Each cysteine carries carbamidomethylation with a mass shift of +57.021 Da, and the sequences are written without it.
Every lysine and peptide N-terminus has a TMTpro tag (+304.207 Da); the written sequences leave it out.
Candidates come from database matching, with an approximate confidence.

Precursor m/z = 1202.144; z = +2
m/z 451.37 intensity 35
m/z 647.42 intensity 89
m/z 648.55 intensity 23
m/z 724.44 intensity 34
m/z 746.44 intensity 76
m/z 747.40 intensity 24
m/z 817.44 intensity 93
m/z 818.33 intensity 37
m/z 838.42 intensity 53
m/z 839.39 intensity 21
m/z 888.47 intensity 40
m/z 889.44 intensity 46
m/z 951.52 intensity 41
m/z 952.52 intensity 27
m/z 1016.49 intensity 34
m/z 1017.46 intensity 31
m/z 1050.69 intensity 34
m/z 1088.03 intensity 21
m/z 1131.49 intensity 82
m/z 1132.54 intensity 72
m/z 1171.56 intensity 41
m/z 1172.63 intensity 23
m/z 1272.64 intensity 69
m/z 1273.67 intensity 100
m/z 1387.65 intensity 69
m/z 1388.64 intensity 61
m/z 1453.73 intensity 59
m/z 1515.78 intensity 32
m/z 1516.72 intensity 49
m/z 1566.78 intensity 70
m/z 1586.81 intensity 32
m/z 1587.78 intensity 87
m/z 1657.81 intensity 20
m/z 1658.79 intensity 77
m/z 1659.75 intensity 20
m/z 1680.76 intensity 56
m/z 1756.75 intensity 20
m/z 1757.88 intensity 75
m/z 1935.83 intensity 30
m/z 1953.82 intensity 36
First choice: VQDVAAQDTGYINSWK (99%)
Formula: C95[13C]14H169N23[15N]4O33
Neutral mass: 2402.273 Da
Labelled peaks:
451.37: y1
647.42: b3
648.55: b3 iso1
724.44: y3
746.44: b4
747.40: b4 iso1
817.44: b5
818.33: b5 iso1
838.42: y4
839.39: y4 iso1
888.47: b6
951.52: y5
952.52: y5 iso1
1016.49: b7
1131.49: b8
1132.54: b8 iso1
1171.56: y7
1172.63: y7 iso1
1272.64: y8
1387.65: y9
1388.64: y9 iso1
1515.78: y10
1586.81: y11
1657.81: y12
1756.75: y13

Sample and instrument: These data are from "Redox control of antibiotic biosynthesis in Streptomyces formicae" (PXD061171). In terms of species, the sample is from Streptomyces formicae. The protease used was trypsin. Mass spectrometer: Orbitrap Eclipse. Fragmentation method: CID. Low-resolution MS/MS; allow 0.5 m/z on fragment masses.